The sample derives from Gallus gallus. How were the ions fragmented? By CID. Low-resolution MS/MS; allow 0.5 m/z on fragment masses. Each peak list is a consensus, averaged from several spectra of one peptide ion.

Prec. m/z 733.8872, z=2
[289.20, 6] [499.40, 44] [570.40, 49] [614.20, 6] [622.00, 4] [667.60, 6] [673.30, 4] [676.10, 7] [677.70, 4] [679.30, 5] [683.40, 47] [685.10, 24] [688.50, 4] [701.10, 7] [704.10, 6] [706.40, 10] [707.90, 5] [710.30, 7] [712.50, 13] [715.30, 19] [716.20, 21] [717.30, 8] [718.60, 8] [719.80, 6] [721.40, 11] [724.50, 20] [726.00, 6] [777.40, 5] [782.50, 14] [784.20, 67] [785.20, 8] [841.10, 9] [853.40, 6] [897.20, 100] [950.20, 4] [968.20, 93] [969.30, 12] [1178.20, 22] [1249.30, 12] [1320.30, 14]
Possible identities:
#1 Q[Gln->pyro-Glu]LGC[Carbamidomethyl]GDAVLAPIAAK, probability 99%
Chemical formula: C64H107N17O20S
Calculated mass: 1465.7599 Da
Share of listed intensity explained: 74%
Annotated peaks:
  289.20 y3
  499.40 y5
  570.40 y6
  614.20 b6
  622.00 y13++
  683.40 y7
  685.10 b7
  724.50 prec-H2O++
  782.50 y8
  784.20 b8
  785.20 b8 iso1
  853.40 y9
  897.20 b9
  950.20 b10-H2O
  968.20 b10 or y10
  1178.20 b12
  1249.30 b13
  1320.30 b14